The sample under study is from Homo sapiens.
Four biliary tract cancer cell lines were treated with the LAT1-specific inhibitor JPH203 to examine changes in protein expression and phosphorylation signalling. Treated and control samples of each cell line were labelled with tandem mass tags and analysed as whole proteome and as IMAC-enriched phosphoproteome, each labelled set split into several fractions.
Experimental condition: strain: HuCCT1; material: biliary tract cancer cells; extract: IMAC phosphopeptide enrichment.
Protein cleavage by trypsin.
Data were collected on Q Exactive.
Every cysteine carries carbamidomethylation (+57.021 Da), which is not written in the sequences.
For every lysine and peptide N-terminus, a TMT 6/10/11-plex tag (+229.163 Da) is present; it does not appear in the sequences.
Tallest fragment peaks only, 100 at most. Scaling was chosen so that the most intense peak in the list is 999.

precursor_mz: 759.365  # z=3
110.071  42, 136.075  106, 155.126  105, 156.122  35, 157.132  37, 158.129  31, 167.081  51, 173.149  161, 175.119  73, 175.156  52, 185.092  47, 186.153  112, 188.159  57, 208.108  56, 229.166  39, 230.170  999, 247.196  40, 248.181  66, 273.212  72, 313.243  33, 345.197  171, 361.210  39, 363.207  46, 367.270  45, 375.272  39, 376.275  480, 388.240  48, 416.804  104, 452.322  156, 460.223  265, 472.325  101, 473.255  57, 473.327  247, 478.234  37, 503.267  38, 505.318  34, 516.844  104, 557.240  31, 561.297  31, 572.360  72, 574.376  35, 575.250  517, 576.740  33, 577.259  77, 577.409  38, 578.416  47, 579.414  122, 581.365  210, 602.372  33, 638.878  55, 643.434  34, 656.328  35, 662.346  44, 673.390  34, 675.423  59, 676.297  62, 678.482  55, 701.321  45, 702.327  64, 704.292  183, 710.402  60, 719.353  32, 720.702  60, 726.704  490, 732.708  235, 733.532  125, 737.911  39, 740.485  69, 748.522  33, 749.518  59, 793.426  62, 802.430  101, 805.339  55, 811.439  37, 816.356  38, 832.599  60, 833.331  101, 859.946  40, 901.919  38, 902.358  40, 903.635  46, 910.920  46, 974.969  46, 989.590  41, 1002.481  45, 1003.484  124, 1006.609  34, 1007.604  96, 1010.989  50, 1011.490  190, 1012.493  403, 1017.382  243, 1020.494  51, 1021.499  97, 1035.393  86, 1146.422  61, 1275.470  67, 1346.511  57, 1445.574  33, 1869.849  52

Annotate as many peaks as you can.
* 376.28 = y1+
* 733.53 = y2+
* 367.27 = y2++
* 832.60 = y3+
* 416.80 = y3++
* 903.64 = y4+
* 452.32 = y4++
* 516.84 = y5++
* 581.37 = y6++
* 638.88 = y7++
* 345.20 = b1+
* 460.22 = b2+
* 575.25 = b3+
* 704.29 = b4+
* 833.33 = b5+
* 572.36 = y6-H2O++
* 673.39 = y8-H3PO4++
* 737.91 = y9-H3PO4++
* 802.43 = y10-H3PO4++
* 859.95 = y11-H3PO4++
* 557.24 = b3-H2O+
* 902.36 = b6-H3PO4+
* 1017.38 = b7-H3PO4+
* 1146.42 = b8-H3PO4+
* 1275.47 = b9-H3PO4+
* 1346.51 = b10-H3PO4+
* 1445.57 = b11-H3PO4+
* 901.92 = b12-H3PO4++
* 676.30 = a4+
* 805.34 = a5+
* 726.70 = prec-H3PO4+++
* 230.17 = intact tag

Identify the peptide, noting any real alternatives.
DDDEES(ph)DEEAVKK
Chance of being right: 0.99

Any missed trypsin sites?
Yes, 1: after K12.

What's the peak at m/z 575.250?
Peak at m/z 575.250, assigned b3+: the first 3 residues (DDD), charge 1+.